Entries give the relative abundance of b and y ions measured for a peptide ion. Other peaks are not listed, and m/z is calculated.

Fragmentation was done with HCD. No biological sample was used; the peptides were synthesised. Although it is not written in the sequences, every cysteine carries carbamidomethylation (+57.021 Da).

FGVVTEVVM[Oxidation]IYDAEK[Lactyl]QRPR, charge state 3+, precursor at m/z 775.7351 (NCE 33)
{175.119, 9} [y1]
{205.097, 74} [b2]
{272.172, 14} [y2]
{304.166, 73} [b3]
{378.727, 3} [y5^2]
{403.234, 7} [b4]
{478.767, 37} [y7^2]
{504.282, 4} [b5]
{536.281, 2} [y8^2]
{617.812, 5} [y9^2]
{633.324, 6} [b6]
{674.354, 7} [y10^2]
{747.872, 18} [y11^2]
{756.448, 9} [y5]
{797.406, 26} [y12^2]
{846.941, 27} [y13^2]
{911.462, 31} [y14^2]
{956.527, 27} [y7]
{961.986, 100} [y15^2]
{978.496, 4} [b9]
{1011.520, 58} [y16^2]
{1061.054, 5} [y17^2]
{1071.554, 6} [y8]
{1089.565, 15} [y18^2]
{1234.617, 5} [y9]
{1347.702, 3} [y10]

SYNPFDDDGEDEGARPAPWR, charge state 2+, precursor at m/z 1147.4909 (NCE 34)
{175.119, 55} [y1]
{251.103, 24} [b2]
{361.198, 3} [y2]
{365.146, 7} [b3]
{458.251, 30} [y3]
{462.198, 5} [b4]
{529.288, 3} [y4]
{577.789, 17} [y10^2]
{626.341, 80} [y5]
{670.821, 100} [y12^2]
{728.334, 43} [y13^2]
{785.848, 40} [y14^2]
{843.361, 3} [y15^2]
{910.501, 10} [y8]
{965.422, 12} [y17^2]
{1039.543, 17} [y9]
{1154.570, 4} [y10]
{1340.634, 5} [y12]
{1668.641, 7} [b15]

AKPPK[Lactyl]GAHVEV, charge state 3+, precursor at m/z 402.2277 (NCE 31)
{118.086, 39} [y1]
{200.139, 55} [b2]
{247.129, 16} [y2]
{297.684, 3} [b5^2]
{306.161, 1} [y6^2]
{346.197, 3} [y3]
{406.219, 2} [y7^2]
{430.243, 33} [b8^2]
{454.745, 12} [y8^2]
{479.777, 5} [b9^2]
{483.256, 15} [y4]
{503.272, 100} [y9^2]
{544.298, 20} [b10^2]
{554.293, 3} [y5]
{567.319, 28} [y10^2]
{594.361, 1} [b5]
{611.315, 28} [y6]
{722.420, 2} [b7]
{811.431, 5} [y7]
{859.478, 2} [b8]
{908.484, 9} [y8]
{958.547, 1} [b9]
{1005.536, 2} [y9]

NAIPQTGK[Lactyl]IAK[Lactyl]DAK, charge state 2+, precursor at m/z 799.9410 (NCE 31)
{147.113, 11} [y1]
{186.087, 72} [b2]
{218.150, 9} [y2]
{299.171, 52} [b3]
{333.177, 4} [y3]
{396.224, 1} [b4]
{533.293, 7} [y4]
{538.303, 2} [y9^2]
{602.333, 2} [y10^2]
{604.330, 15} [y5]
{625.330, 1} [b6]
{650.859, 79} [y11^2]
{707.401, 7} [y12^2]
{717.414, 13} [y6]
{882.468, 1} [b8]
{917.530, 2} [y7]
{974.552, 10} [y8]
{1075.599, 28} [y9]
{1203.658, 2} [y10]
{1300.711, 100} [y11]
{1413.795, 1} [y12]

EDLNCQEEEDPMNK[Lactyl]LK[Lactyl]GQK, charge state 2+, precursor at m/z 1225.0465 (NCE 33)
{147.113, 16} [y1]
{245.077, 11} [b2]
{332.193, 57} [y3]
{472.204, 14} [b4]
{532.309, 74} [y4]
{645.393, 36} [y5]
{845.509, 29} [y6]
{959.552, 21} [y7]
{1090.593, 11} [y8]
{1187.645, 100} [y9]
{1302.672, 25} [y10]
{1431.715, 12} [y11]
{1689.800, 14} [y13]

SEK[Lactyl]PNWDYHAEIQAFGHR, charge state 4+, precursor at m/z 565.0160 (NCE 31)
{156.593, 5} [y2^2]
{175.119, 91} [y1]
{209.103, 28} [b3^2]
{217.082, 42} [b2]
{258.638, 26} [y4^2]
{294.156, 21} [y5^2]
{358.185, 10} [y6^2]
{369.199, 100} [y3]
{389.200, 6} [y10^3]
{417.198, 83} [b3]
{443.555, 2} [y11^3]
{465.204, 25} [b7^2]
{477.205, 1} [b11^3]
{479.249, 7} [y8^2]
{514.767, 3} [y9^2]
{516.268, 67} [y4]
{583.297, 21} [y10^2]
{587.305, 86} [y5]
{614.289, 28} [y15^3]
{628.294, 12} [b5]
{630.288, 2} [b15^3]
{649.295, 2} [b16^3]
{650.783, 5} [b10^2]
{664.828, 24} [y11^2]
{680.994, 6} [y16^3]
{715.363, 53} [y6]
{722.342, 14} [y12^2]
{771.847, 2} [b12^2]
{815.381, 21} [y13^2]
{828.448, 28} [y7]
{871.394, 1} [b14^2]
{872.403, 17} [y14^2]
{920.929, 30} [y15^2]
{929.400, 6} [b7]
{957.490, 14} [y8]
{1028.527, 24} [y9]
{1229.522, 3} [b9]
{1429.602, 1} [b11]
{1542.686, 1} [b12]

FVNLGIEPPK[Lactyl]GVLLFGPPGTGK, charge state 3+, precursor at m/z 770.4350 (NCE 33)
{147.113, 7} [y1]
{181.605, 4} [y4^2]
{204.134, 6} [y2]
{247.144, 17} [b2]
{278.658, 4} [y6^2]
{305.182, 7} [y3]
{361.187, 40} [b3]
{380.703, 2} [y8^2]
{459.256, 26} [y5]
{474.271, 8} [b4]
{531.293, 10} [b5]
{556.309, 100} [y6]
{612.835, 2} [b11^2]
{613.330, 95} [y7]
{644.377, 14} [b6]
{720.417, 9} [y14^2]
{760.399, 89} [y8]
{768.943, 38} [y15^2]
{773.419, 21} [b7]
{870.472, 3} [b8]
{873.483, 40} [y9]
{967.525, 4} [b9]
{986.567, 32} [y10]
{1085.635, 3} [y11]
{1142.657, 17} [y12]
{1167.641, 4} [b10]
{1224.662, 13} [b11]
{1323.731, 9} [b12]
{1342.773, 3} [y13]
{1436.815, 2} [b13]
{1439.826, 6} [y14]
{1536.878, 6} [y15]